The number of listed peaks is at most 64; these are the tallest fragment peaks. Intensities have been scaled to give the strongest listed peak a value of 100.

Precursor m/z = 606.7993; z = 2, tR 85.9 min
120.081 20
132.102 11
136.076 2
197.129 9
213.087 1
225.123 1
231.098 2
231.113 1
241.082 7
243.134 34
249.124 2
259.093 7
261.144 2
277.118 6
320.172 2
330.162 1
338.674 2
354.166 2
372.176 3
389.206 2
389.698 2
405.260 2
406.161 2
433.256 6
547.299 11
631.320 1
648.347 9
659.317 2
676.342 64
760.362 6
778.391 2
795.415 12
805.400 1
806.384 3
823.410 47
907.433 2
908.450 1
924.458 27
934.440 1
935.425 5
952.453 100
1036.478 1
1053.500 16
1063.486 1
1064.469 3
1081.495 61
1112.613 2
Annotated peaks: y1 +L at 132.10, y2 +E at 261.14, b2 +RY at 320.17, b3 +L at 433.26, b4 +N at 547.30, b5 +E at 676.34, b5(2+) at 338.67, b6 +F at 823.41, b7 +E at 952.45, b8 +E at 1081.50, y2-H2O at 243.13, y3-H2O at 372.18, b5-NH3 at 659.32, b5-NH3(2+) at 330.16, b6-H2O at 805.40, b6-NH3 at 806.38, b7-H2O at 934.44, b7-NH3 at 935.43, b8-H2O at 1063.49, b8-NH3 at 1064.47, a3 at 405.26, a5 at 648.35, a6 at 795.42, a7 at 924.46, a8 at 1053.50, int(EE-CO) at 231.10, int(EE-H2O) at 241.08, int(EF-CO) at 249.12, int(EE) at 259.09, int(EF) at 277.12, int(EFE) at 406.16, imm F at 120.08, imm Y at 136.08
Call: RYLNEFEEL 0.99
Modified residues: none | Calculated monoisotopic mass: 1211.5823 Da | Precursor mass error: +1.5 ppm | Explained intensity: 93% | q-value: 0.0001 | Protein's organism: Homo sapiens | Residues whose order the peaks leave open: R1-Y2

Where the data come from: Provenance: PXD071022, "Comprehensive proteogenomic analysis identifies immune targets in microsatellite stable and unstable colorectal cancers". Sample species: Homo sapiens. The sample: material: primary tumor tissue (sigmoid colon); clinical group: colon adenocarcinoma; extract: HLA class I peptides (W6/32 immunoprecipitation). The spectra come from peptides that were not subjected to protease digestion. Instrument | Orbitrap Ascend.